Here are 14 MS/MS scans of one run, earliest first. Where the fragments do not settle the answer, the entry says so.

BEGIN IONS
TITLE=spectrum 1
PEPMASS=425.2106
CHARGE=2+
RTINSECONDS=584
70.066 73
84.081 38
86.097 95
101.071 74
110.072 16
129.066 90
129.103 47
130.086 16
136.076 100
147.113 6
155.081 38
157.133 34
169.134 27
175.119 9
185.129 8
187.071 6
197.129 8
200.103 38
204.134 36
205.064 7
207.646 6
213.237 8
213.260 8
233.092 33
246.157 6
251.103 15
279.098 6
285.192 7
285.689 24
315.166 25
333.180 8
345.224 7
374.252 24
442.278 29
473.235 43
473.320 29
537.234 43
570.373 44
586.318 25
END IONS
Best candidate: GAALGM[+15.9949]EGK, probability 0.99
Molecular formula: C34H60N10O13S
Order not shown by the fragments: G1-A2, G5-M6
Assignments:
ion	m/z
y1 +K	147.11
y2 +G	204.13
y3 +E	333.18
y5 +GM[+15.9949]	537.23
b2 +GA	129.07
b3 +A	200.10
y1-H2O	129.10
y1-NH3	130.09
y3-H2O	315.17
y5-CH4SO	473.24
y6-CH4SO	586.32
a2	101.07
immonium K-NH3	84.08
immonium L/I	86.10

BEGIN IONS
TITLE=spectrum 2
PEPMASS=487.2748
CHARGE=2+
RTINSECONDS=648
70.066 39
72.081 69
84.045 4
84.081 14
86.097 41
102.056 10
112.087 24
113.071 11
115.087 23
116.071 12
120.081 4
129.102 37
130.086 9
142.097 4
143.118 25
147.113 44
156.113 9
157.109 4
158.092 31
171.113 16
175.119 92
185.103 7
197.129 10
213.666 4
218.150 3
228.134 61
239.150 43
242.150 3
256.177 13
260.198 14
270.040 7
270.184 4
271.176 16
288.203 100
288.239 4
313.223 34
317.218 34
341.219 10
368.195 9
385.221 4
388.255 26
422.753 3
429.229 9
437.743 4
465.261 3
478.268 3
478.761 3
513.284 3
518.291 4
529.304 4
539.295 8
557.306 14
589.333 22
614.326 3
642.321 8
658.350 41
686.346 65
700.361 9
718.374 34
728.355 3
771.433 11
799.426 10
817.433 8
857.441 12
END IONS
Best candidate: VREATELR, probability 0.99
Molecular formula: C40H72N14O14
Order not shown by the fragments: none
Assignments:
ion	m/z
y1 +R	175.12
y2 +L	288.20
y4 +TE	518.29
y5 +A	589.33
y6 +E	718.37
y7^2 +R	437.74
b2 +VR	256.18
b3 +E	385.22
b5 +AT	557.31
b6 +E	686.35
b7 +L	799.43
y1-H2O	157.11
y1-NH3	158.09
y2-NH3	271.18
y6-H2O	700.36
y7-NH3	857.44
y7-NH3^2	429.23
b2-NH3	239.15
b3-NH3	368.20
b5-H2O	539.30
a6	658.35
a7	771.43
precursor-H2O^2	478.27
precursor-NH3^2	478.76
immonium V	72.08
immonium E-H2O	84.05
immonium L/I	86.10
immonium E	102.06
immonium R-NH3	112.09

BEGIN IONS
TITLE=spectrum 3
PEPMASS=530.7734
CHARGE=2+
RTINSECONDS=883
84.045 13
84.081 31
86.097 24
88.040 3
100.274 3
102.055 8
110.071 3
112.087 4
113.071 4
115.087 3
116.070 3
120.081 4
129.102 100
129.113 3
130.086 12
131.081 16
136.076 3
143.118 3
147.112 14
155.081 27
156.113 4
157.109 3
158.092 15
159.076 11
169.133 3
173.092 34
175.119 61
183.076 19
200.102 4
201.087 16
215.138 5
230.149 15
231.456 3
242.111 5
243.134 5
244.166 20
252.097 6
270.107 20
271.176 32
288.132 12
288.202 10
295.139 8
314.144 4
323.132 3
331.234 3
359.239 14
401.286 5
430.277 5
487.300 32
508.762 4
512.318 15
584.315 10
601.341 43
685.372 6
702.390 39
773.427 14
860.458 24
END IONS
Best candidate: EASATNGAALR, probability 0.99
Molecular formula: C42H73N15O17
Order not shown by the fragments: E1-A2
Assignments:
ion	m/z
y1 +R	175.12
y2 +L	288.20
y3 +A	359.24
y4 +A	430.28
y5 +G	487.30
y6 +N	601.34
y7 +T	702.39
y8 +A	773.43
y9 +S	860.46
b2 +EA	201.09
y1-H2O	157.11
y1-NH3	158.09
y2-NH3	271.18
y6-NH3	584.32
b2-H2O	183.08
b3-H2O	270.11
a1	102.06
a2	173.09
internal-AS-CO	131.08
internal-AS	159.08
internal-GAA	200.10
internal-NGAA	314.14
immonium E-H2O	84.05
immonium L/I	86.10
immonium R-NH3	112.09
immonium R	129.11

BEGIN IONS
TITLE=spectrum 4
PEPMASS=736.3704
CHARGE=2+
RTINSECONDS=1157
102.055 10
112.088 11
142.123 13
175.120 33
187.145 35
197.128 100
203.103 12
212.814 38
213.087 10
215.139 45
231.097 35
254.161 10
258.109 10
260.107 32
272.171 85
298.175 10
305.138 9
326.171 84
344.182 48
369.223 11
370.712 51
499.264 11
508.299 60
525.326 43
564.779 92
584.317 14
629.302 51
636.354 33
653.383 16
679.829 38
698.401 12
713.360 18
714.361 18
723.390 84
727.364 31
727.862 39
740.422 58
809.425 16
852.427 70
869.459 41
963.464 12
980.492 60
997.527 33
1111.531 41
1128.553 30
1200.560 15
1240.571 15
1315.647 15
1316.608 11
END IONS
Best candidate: LTEMQESGAPRPR, probability 0.99
Molecular formula: C60H102N20O21S
Order not shown by the fragments: G8-A9, P10-R11
Assignments:
ion	m/z
y1 +R	175.12
y2 +P	272.17
y4 +PR	525.33
y6 +GA	653.38
y7 +S	740.42
y7^2	370.71
y8 +E	869.46
y9 +Q	997.53
y9^2	499.26
y10 +M	1128.55
y10^2	564.78
y11^2 +E	629.30
y12^2 +T	679.83
b2 +LT	215.14
b3 +E	344.18
b11	1200.56
y2-H2O	254.16
y4-NH3	508.30
y6-NH3	636.35
y7-NH3	723.39
y8-NH3	852.43
y9-NH3	980.49
y10-NH3	1111.53
y11-NH3	1240.57
b2-H2O	197.13
b3-H2O	326.17
a2	187.15
precursor-H2O^2	727.36
precursor-NH3^2	727.86
internal-TE-CO	203.10
internal-TE-H2O	213.09
internal-TE	231.10
internal-QE	258.11
internal-MQ	260.11
immonium E	102.06
immonium R-NH3	112.09

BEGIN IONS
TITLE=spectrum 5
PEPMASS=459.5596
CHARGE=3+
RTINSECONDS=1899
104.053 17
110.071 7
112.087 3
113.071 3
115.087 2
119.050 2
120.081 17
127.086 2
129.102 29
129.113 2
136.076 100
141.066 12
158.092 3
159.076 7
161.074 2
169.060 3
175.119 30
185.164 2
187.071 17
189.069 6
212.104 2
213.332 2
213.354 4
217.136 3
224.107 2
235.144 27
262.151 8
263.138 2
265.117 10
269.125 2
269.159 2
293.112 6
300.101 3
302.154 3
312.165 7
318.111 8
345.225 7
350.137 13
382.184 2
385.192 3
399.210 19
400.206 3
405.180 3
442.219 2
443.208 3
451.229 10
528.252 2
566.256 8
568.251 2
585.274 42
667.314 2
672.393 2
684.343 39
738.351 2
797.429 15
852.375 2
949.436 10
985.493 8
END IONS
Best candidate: VYEGMIVGEHSR, probability 0.99
Molecular formula: C59H93N17O19S
Order not shown by the fragments: V1-Y2, G4-M5
Assignments:
ion	m/z
y1 +R	175.12
y2 +S	262.15
y3 +H	399.21
y4 +E	528.25
y5 +G	585.27
y6 +V	684.34
y7 +I	797.43
y9 +GM	985.49
b2 +VY	263.14
y1-NH3	158.09
y3-NH3	382.18
y5-NH3	568.25
y6-NH3	667.31
a2	235.14
internal-EG-CO	159.08
internal-GM-CO	161.07
internal-EG-H2O	169.06
internal-EG	187.07
internal-GM	189.07
internal-YE-CO	265.12
internal-YE	293.11
internal-EGM-H2O	300.10
internal-GMI	302.15
internal-EGM	318.11
internal-YEG	350.14
immonium M	104.05
immonium H	110.07
immonium R-NH3	112.09
immonium R	129.11
immonium Y	136.08

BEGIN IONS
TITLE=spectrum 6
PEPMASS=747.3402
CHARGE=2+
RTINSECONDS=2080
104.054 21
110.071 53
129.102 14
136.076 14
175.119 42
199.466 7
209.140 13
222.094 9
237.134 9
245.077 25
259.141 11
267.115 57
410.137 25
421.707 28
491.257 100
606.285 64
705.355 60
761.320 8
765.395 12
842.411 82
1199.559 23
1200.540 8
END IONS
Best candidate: MYDELHVDGGTTR, probability 0.99
Molecular formula: C62H96N18O23S
Order not shown by the fragments: M1-Y2, E4-L5, G9-T12
Assignments:
ion	m/z
y1 +R	175.12
y5	491.26
y6 +D	606.29
y7 +V	705.36
y8 +H	842.41
y8^2	421.71
y11 +DEL	1199.56
b3 +MYD	410.14
y2-NH3	259.14
a2	267.12
internal-HV-CO	209.14
internal-HV	237.13
internal-DE	245.08
immonium M	104.05
immonium H	110.07
immonium Y	136.08

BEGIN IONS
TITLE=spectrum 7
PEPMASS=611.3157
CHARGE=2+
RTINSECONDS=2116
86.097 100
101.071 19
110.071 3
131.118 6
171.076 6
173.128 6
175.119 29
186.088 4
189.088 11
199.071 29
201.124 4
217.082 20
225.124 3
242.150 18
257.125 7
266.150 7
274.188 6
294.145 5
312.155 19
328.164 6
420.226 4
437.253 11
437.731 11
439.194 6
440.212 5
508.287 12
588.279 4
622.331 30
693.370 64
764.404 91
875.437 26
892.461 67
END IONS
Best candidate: ESIQAANAYVR, probability 0.99
Molecular formula: C52H84N16O18
Order not shown by the fragments: E1-S2
Assignments:
ion	m/z
y1 +R	175.12
y2 +V	274.19
y3 +Y	437.25
y4 +A	508.29
y5 +N	622.33
y6 +A	693.37
y7 +A	764.40
y8 +Q	892.46
b2 +ES	217.08
y3-NH3	420.23
y8-NH3	875.44
b2-H2O	199.07
b3-H2O	312.16
b4-H2O	440.21
a2	189.09
internal-SI-CO	173.13
internal-AN	186.09
internal-SI	201.12
internal-IQ	242.15
internal-AAN	257.13
internal-AANA	328.16
immonium L/I	86.10
immonium Q	101.07

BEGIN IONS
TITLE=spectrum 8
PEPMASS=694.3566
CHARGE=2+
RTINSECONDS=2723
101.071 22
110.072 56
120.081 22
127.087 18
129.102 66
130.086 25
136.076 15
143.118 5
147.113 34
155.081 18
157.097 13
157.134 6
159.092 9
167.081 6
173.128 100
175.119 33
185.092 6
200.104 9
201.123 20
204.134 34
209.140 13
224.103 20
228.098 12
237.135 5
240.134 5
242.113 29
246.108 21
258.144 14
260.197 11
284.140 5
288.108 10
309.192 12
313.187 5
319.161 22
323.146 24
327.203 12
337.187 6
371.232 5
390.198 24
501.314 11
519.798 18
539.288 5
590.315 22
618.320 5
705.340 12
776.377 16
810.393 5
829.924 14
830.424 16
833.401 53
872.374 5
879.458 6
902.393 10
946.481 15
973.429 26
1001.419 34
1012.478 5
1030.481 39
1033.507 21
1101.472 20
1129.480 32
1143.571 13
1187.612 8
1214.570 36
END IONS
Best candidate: TVGPSLGADSIADGK, probability 0.99
Molecular formula: C58H98N16O23
Order not shown by the fragments: T1-V2, S10-I11
Assignments:
ion	m/z
y1 +K	147.11
y2 +G	204.13
y3 +D	319.16
y4 +A	390.20
y6 +SI	590.32
y7 +D	705.34
y8 +A	776.38
y9 +G	833.40
y10 +L	946.48
y11 +S	1033.51
b2 +TV	201.12
b3 +G	258.14
y1-H2O	129.10
y1-NH3	130.09
b3-H2O	240.13
b4-H2O	337.19
a2	173.13
internal-GPS-H2O	224.10
internal-GPS	242.11

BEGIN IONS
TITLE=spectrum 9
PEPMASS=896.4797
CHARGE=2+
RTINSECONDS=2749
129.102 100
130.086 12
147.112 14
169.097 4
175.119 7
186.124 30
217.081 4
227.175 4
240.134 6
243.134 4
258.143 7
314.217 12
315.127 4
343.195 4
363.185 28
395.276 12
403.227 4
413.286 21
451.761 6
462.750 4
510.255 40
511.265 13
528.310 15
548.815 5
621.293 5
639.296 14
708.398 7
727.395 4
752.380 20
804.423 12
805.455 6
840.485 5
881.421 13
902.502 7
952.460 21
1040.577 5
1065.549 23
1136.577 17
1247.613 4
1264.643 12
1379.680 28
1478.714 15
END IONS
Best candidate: GKKVDQALAELEFSEK, probability 0.99
Molecular formula: C79H130N20O27
Order not shown by the fragments: G1-K2, S14-E15
Assignments:
ion	m/z
y1 +K	147.11
y3 +SE	363.19
y4 +F	510.26
y5 +E	639.30
y6 +L	752.38
y7 +E	881.42
y8 +A	952.46
y9 +L	1065.55
y10 +A	1136.58
y11 +Q	1264.64
y12 +D	1379.68
y13 +V	1478.71
b2 +GK	186.12
b3 +K	314.22
b4 +V	413.29
b5 +D	528.31
b7 +QA	727.40
b8 +L	840.49
b10 +AE	1040.58
y1-H2O	129.10
y1-NH3	130.09
y2-H2O	258.14
y5-H2O	621.29
y11-NH3	1247.61
b2-NH3	169.10
b4-H2O	395.28
internal-SE	217.08
internal-EL	243.13
internal-DQA	315.13
internal-KVD	343.20

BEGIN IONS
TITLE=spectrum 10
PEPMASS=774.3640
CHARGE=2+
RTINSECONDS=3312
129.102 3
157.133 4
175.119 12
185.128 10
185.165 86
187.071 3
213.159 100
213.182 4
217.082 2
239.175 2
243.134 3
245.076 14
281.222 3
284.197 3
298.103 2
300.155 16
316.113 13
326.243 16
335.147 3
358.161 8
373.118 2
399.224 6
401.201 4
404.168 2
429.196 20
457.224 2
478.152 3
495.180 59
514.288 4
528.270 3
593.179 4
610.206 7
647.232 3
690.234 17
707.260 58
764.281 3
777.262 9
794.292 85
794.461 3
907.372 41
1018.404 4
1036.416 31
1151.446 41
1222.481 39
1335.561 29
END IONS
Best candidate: LVLADEISPDC[+57.0215]C[+57.0215]R, probability 0.50; or IVLADEISPDC[+57.0215]C[+57.0215]R, probability 0.50
Assignments, assuming the first:
ion	m/z
y1 +R	175.12
y2 +C[+57.0215]	335.15
y3 +C[+57.0215]	495.18
y4 +D	610.21
y5 +P	707.26
y6 +S	794.29
y7 +I	907.37
y8 +E	1036.42
y9 +D	1151.45
y10 +A	1222.48
y11 +L	1335.56
b2 +LV	213.16
b3 +L	326.24
y3-NH3	478.15
y4-NH3	593.18
y5-NH3	690.23
y6-NH3	777.26
y8-H2O	1018.40
a2	185.17
internal-LA-CO	157.13
internal-LA	185.13
internal-AD	187.07
internal-DE-CO	217.08
internal-EI	243.13
internal-DE	245.08
internal-VLA	284.20
internal-ADE-H2O	298.10
internal-LAD	300.16
internal-ADE	316.11
internal-DEI	358.16
internal-PDC[+57.0215]	373.12
internal-VLAD	399.22
internal-LADE	429.20

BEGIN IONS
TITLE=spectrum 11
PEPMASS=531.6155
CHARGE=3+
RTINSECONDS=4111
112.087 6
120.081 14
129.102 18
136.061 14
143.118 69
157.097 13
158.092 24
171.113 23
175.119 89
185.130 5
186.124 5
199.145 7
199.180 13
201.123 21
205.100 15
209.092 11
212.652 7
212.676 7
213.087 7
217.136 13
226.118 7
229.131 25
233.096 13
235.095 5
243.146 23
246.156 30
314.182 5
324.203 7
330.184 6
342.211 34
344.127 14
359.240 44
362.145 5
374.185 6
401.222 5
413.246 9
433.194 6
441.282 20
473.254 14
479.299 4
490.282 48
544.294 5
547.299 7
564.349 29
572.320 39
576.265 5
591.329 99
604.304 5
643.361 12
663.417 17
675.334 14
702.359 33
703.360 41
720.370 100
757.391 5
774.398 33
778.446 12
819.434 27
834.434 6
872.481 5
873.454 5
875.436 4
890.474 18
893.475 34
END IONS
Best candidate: NKVVMMAVETMIAR, probability 0.99
Molecular formula: C67H121N19O19S3
Order not shown by the fragments: N1-K2
Assignments:
ion	m/z
y1 +R	175.12
y2 +A	246.16
y3 +I	359.24
y4 +M	490.28
y5 +T	591.33
y6 +E	720.37
y7 +V	819.43
y8 +A	890.47
b2 +NK	243.15
b3 +V	342.21
b4 +V	441.28
b5 +M	572.32
b6 +M	703.36
b7 +A	774.40
y1-NH3	158.09
y2-NH3	229.13
y4-NH3	473.25
y6-H2O	702.36
y7-H2O^2	401.22
b2-NH3	226.12
b3-H2O	324.20
internal-AV-CO	143.12
internal-AV	171.11
internal-IA	185.13
internal-VV	199.15
internal-TM-CO	205.10
internal-TM	233.10
internal-VVM	330.18
internal-VMMA	433.19
immonium R-NH3	112.09

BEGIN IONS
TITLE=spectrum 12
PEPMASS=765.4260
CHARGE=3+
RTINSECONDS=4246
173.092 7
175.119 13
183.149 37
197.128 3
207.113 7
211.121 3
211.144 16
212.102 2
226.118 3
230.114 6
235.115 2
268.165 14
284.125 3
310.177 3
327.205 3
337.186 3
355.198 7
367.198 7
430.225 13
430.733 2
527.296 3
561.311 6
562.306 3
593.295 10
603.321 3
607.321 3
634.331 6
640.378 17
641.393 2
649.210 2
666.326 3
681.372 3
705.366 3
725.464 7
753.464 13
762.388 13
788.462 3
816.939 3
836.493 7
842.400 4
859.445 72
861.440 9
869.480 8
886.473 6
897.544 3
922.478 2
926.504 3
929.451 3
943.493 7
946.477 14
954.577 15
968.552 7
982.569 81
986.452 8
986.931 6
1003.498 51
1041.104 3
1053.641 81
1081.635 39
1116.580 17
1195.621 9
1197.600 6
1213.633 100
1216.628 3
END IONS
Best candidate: AREGVLITAGIPLGSPGATNMIR, probability 0.90
Molecular formula: C99H172N30O30S
Order not shown by the fragments: A1-G10, T19-I22
Assignments:
ion	m/z
y1 +R	175.12
y5	634.33
y6 +A	705.37
y7 +G	762.39
y8 +P	859.45
y8^2	430.23
y9 +S	946.48
y10 +G	1003.50
y11 +L	1116.58
y12 +P	1213.63
y12^2	607.32
b10	968.55
b11 +I	1081.64
y9-NH3	929.45
y12-H2O	1195.62
b2-NH3	211.12
a11	1053.64
internal-TA	173.09
internal-IP-CO	183.15
internal-IP	211.14
internal-TAG-H2O	212.10
internal-PGA	226.12
internal-TAG	230.11
internal-GIP	268.17
internal-PLGS	355.20

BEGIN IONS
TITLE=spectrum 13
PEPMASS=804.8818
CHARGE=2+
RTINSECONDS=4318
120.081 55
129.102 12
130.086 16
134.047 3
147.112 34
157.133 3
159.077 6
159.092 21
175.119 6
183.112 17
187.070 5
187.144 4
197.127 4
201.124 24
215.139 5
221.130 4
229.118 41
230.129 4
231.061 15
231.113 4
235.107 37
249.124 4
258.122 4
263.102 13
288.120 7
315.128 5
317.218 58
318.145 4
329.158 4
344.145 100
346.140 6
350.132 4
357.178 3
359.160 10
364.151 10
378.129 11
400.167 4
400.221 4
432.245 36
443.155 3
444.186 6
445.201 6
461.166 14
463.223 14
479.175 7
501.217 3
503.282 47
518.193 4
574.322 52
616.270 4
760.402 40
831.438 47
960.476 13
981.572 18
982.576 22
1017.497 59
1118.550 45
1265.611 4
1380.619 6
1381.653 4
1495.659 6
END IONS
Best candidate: IDDFTGEAWAADGIK, probability 0.99
Molecular formula: C72H105N17O25
Order not shown by the fragments: G13-I14
Assignments:
ion	m/z
y1 +K	147.11
y3 +GI	317.22
y4 +D	432.25
y5 +A	503.28
y6 +A	574.32
y7 +W	760.40
y8 +A	831.44
y9 +E	960.48
y10 +G	1017.50
y11 +T	1118.55
y12 +F	1265.61
y14 +DD	1495.66
b2 +ID	229.12
b3 +D	344.15
y1-H2O	129.10
y1-NH3	130.09
a2	201.12
internal-TG	159.08
internal-GE	187.07
internal-FT-CO	221.13
internal-AW-CO	230.13
internal-DD	231.06
internal-FT-H2O	231.11
internal-DF-CO	235.11
internal-FT	249.12
internal-AW	258.12
internal-DF	263.10
internal-TGE	288.12
internal-AADG	315.13
internal-AWA	329.16
internal-DFT-H2O	346.14
internal-ADGI	357.18
internal-DFT	364.15
internal-DDF	378.13
internal-GEAW	444.19
internal-DDFT	479.18
immonium F	120.08
immonium W	159.09

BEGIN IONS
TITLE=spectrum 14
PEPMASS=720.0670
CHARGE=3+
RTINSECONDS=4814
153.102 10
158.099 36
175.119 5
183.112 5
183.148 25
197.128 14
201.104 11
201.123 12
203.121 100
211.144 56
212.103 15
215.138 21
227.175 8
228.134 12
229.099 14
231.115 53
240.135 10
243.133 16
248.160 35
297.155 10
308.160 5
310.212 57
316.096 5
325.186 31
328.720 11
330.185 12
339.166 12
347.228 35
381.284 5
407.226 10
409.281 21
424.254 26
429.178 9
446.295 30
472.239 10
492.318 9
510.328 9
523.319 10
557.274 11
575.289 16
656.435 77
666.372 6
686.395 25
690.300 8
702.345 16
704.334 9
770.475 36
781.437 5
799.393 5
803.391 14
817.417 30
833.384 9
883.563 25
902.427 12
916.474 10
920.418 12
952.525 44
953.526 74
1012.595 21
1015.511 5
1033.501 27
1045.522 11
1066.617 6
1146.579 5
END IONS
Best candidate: MVVEKDMSLLEINPLVVTK, probability 0.99
Molecular formula: C96H168N22O29S2
Order not shown by the fragments: M1-V2, E4-D6, P14-L15, T18-K19
Assignments:
ion	m/z
y2 +TK	248.16
y3 +V	347.23
y4 +V	446.30
y6 +PL	656.44
y6^2	328.72
y7 +N	770.48
y8 +I	883.56
y9 +E	1012.60
b2 +MV	231.12
b3 +V	330.19
b6 +EKD	702.35
b7 +M	833.38
b8 +S	920.42
b9 +L	1033.50
b10 +L	1146.58
y4-NH3^2	215.14
a2	203.12
internal-SL-H2O	183.11
internal-PL-CO	183.15
internal-SL	201.12
internal-PL	211.14
internal-NP	212.10
internal-LL	227.18
internal-IN	228.13
internal-LE	243.13
internal-PLV	310.21
internal-INP	325.19
internal-PLVV	409.28
internal-NPLV	424.25
internal-VEKD	472.24
internal-PLVVT	510.33

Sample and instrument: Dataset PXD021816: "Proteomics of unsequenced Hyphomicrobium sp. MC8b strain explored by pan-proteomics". The sample under study is from Hyphomicrobium sp. MC8b. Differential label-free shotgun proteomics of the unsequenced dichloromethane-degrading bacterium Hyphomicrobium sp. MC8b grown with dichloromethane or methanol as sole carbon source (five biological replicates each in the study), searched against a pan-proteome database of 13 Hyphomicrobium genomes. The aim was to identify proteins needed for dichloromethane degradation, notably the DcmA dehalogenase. Sample conditions: strain: MC8b; material: cells; medium: mineral minimal medium; time: exponential phase; genome: PRJEB40967. Proteins were subjected to digestion with trypsin. The mass spectrometer was Q Exactive HF.